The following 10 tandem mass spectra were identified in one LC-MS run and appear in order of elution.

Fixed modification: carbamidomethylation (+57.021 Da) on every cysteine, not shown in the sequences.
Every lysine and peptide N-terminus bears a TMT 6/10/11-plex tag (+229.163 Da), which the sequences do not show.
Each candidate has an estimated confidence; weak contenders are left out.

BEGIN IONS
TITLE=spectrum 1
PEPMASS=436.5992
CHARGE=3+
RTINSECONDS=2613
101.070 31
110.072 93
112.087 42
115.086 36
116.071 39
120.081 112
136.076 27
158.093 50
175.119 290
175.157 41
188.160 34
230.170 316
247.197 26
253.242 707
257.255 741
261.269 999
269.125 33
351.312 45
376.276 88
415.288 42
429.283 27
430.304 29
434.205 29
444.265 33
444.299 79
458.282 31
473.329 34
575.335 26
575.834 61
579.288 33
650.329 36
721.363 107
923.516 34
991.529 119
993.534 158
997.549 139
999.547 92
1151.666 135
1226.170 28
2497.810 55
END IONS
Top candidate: KAAQFER
Posterior probability: 0.90
Also possible: none in contention
Chemical formula: C53[13C]8H100N14[15N]2O15 | Monoisotopic mass: 1306.7763 Da
Fragment matches:
230.170: cleaved tag
175.119: y1
120.081: immonium F
721.363: y6
158.093: y1-NH3
112.087: immonium R-NH3
650.329: y5
579.288: y4
101.070: immonium Q
434.205: y3-NH3
429.283: b4++

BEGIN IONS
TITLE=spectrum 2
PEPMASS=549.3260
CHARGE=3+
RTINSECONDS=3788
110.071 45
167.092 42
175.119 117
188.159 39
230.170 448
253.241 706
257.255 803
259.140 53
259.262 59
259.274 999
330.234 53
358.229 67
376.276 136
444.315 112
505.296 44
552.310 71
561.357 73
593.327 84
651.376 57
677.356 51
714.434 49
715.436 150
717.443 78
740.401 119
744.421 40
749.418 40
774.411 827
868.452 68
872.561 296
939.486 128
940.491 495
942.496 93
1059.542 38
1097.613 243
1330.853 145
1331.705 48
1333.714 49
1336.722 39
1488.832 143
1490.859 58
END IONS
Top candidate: KGLDPNTSVTR
Posterior probability: 0.90
Also possible: none in contention
Chemical formula: C65[13C]8H126N18[15N]2O22 | Monoisotopic mass: 1644.9565 Da
Fragment matches:
774.411: y7
230.170: cleaved tag
872.561: b4
175.119: y1
259.140: y2-NH3
677.356: y6
1059.542: y10

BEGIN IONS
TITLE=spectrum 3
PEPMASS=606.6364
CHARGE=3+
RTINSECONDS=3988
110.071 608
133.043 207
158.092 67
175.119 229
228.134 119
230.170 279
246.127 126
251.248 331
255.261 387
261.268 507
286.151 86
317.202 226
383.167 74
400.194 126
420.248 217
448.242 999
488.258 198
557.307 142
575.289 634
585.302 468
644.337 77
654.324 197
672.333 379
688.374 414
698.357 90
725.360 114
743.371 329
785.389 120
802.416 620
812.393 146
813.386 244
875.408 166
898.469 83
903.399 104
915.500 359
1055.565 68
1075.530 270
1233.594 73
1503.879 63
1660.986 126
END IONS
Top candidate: SMHSACLNLSANQR
Posterior probability: 0.99
Also possible: none in contention
Chemical formula: C70[13C]4H125N24[15N]O24S2 | Monoisotopic mass: 1816.8875 Da
Fragment matches:
448.242: b2
575.289: y5
802.416: y7
110.071: immonium H
585.302: b3
688.374: y6
672.333: b4
915.500: y8
743.371: b5
230.170: cleaved tag
1075.530: y9
813.386: b13-H2O++
175.119: y1
317.202: b1
420.248: a2
133.043: immonium C(cam)
488.258: y4
654.324: b4-H2O
875.408: a6
557.307: a3
400.194: y3-NH3
785.389: y7-NH3
228.134: int. LN
725.360: b5-H2O
903.399: b6
286.151: y2-NH3
898.469: y8-NH3
644.337: a4
1233.594: y11
158.092: y1-NH3

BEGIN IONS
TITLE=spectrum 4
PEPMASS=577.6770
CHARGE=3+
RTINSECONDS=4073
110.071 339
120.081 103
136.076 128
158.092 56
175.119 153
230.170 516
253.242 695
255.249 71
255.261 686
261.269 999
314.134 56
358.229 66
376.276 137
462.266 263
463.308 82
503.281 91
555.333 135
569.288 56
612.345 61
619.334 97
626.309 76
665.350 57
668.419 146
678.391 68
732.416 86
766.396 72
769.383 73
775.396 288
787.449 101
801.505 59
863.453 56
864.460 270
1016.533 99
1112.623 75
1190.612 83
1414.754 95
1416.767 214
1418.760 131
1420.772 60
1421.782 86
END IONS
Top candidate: QKLQPTDISSR
Posterior probability: 0.90
Also possible: none in contention
Chemical formula: C69[13C]8H133N19[15N]2O23 | Monoisotopic mass: 1730.0092 Da
Fragment matches:
230.170: cleaved tag
775.396: y7
462.266: y4
175.119: y1
1016.533: y9
678.391: y10-H2O++
358.229: b1
158.092: y1-NH3
Looks chimeric with: WSHEPPTCEK (3+, m/z 576.96): y1 376.276, b2 503.281, y3 665.350, y4 766.396, b4 769.383, y5 863.453

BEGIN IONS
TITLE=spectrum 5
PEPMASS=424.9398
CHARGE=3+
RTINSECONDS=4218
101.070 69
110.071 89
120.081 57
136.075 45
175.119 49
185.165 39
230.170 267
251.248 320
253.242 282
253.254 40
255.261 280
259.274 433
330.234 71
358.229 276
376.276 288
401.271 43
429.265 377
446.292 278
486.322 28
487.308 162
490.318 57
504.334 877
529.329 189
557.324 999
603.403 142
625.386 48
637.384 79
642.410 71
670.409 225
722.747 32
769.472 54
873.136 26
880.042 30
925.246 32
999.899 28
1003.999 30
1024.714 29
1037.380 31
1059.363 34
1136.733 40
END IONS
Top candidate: QAQLVQK
Posterior probability: 0.99
Also possible: none in contention
Chemical formula: C51[13C]8H103N13[15N]2O15 | Monoisotopic mass: 1271.7967 Da
Fragment matches:
557.324: b3
504.334: y2
429.265: b2
376.276: y1
358.229: b1
230.170: cleaved tag
670.409: b4
529.329: a3
487.308: y2-NH3
603.403: y3
642.410: a4
330.234: a1
101.070: immonium Q
769.472: b5
401.271: a2
486.322: y2-H2O

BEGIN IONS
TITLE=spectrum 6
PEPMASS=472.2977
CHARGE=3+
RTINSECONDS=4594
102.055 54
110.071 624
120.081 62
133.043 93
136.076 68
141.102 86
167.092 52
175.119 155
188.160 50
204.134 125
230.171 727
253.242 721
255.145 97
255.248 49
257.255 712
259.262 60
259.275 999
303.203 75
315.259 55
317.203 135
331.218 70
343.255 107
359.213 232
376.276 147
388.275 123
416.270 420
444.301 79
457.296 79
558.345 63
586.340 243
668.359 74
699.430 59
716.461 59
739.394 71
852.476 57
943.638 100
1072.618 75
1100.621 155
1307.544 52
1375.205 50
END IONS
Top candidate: INELSKPR
Posterior probability: 0.90
Also possible: none in contention
Chemical formula: C57[13C]8H113N15[15N]2O17 | Monoisotopic mass: 1413.8709 Da
Fragment matches:
230.171: cleaved tag
586.340: b3
175.119: y1
343.255: b1
255.145: y2-NH3
457.296: b2
1072.618: y7
558.345: a3
716.461: y4
699.430: b4
315.259: a1
102.055: immonium E

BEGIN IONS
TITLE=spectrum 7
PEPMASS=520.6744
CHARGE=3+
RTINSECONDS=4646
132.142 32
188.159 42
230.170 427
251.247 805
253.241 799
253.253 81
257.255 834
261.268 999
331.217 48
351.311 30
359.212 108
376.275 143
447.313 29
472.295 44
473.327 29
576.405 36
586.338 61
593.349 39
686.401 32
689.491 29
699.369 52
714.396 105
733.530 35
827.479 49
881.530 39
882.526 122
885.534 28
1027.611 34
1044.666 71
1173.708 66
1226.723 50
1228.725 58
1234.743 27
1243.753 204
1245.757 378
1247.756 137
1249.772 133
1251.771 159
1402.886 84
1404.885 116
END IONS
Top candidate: EINQLKK
Posterior probability: 0.90
Also possible: none in contention
Chemical formula: C62[13C]12H129N14[15N]3O18 | Monoisotopic mass: 1559.0015 Da
Fragment matches:
230.170: cleaved tag
376.275: y1
359.212: b1
714.396: b4
586.338: b3
827.479: b5
331.217: a1
472.295: b2
733.530: y2
686.401: a4

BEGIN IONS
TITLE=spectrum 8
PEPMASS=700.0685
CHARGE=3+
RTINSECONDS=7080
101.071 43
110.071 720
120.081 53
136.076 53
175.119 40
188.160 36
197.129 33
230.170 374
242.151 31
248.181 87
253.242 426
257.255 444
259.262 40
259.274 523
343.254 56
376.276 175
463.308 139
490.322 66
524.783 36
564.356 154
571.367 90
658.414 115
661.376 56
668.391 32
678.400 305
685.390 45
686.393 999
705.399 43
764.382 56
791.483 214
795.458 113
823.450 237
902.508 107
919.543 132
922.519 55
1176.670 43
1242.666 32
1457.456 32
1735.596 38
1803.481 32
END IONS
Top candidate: VLEDHVGSIQLNTSK
Posterior probability: 0.98
Also possible: none in contention
Chemical formula: C86[13C]8H158N22[15N]2O29 | Monoisotopic mass: 2097.1836 Da
Fragment matches:
686.393: b4
110.071: immonium H
230.170: cleaved tag
678.400: y4
823.450: b5
791.483: y5
376.276: y1
564.356: y3
463.308: y2
919.543: y6
795.458: a5
902.508: y6-NH3
571.367: b3
661.376: y4-NH3
922.519: b6
1176.670: y9
101.071: immonium Q
524.783: b8-H2O++
242.151: int. IQ

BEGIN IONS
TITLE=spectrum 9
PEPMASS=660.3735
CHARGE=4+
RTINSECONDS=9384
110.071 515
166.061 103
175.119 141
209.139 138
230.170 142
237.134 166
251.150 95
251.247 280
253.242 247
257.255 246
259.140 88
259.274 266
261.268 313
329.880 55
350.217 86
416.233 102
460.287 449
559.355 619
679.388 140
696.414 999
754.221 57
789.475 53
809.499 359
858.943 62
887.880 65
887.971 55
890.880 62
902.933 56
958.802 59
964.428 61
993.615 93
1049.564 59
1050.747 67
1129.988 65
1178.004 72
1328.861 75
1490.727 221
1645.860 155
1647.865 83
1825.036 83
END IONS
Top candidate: DALKGWGTNEDAIIHVIATR
Posterior probability: 0.90
Also possible: none in contention
Chemical formula: C112[13C]8H194N30[15N]2O34 | Monoisotopic mass: 2637.4644 Da
Fragment matches:
696.414: y6
559.355: y5
110.071: immonium H
460.287: y4
809.499: y7
237.134: int. HV
1645.860: b11
230.170: cleaved tag
175.119: y1
679.388: y6-NH3
209.139: int. HV-CO
416.233: b2
251.150: int. IH
993.615: y9
259.140: y2-NH3
350.217: int. IHV
858.943: b12++

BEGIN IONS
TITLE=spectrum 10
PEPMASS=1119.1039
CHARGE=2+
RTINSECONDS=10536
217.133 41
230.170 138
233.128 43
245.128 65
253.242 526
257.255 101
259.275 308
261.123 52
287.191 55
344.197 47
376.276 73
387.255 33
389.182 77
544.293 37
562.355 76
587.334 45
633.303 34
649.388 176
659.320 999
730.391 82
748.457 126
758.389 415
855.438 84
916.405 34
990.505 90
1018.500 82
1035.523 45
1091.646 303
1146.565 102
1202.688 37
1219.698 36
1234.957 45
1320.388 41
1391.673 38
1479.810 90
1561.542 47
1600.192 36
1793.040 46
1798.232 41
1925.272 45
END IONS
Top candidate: GQEDVPYQPFVVSWK
Posterior probability: 0.99
Also possible: none in contention
Chemical formula: C100[13C]8H159N21[15N]2O28 | Monoisotopic mass: 2236.1934 Da
Fragment matches:
659.320: b4
758.389: b5
1091.646: y7
649.388: y3
230.170: cleaved tag
748.457: y4
1146.565: b8
990.505: a7
1479.810: y10
855.438: b6
730.391: a5
1018.500: b7
389.182: int. PYQ
562.355: y2
376.276: y1
245.128: int. PF
287.191: b1
261.123: int. PY
344.197: int. PFV
233.128: int. PY-CO
217.133: int. PF-CO
1202.688: y8-NH3
544.293: b3
1219.698: y8
633.303: int. PYQPF
387.255: a2

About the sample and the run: Sample origin: Mytilus galloprovincialis. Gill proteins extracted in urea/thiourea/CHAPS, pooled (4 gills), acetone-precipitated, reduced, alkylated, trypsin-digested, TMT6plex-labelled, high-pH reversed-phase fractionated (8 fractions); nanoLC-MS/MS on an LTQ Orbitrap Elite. Recorded for this sample: run type: fraction series; material: gills; mixed conditions: control, solvent control (acetone) and TDCPP 10 µg/L at 7 and 28 days; extract: high pH reversed-phase peptide fraction; fraction: fraction 6. Digestion: trypsin. Spectra from LTQ Orbitrap Elite.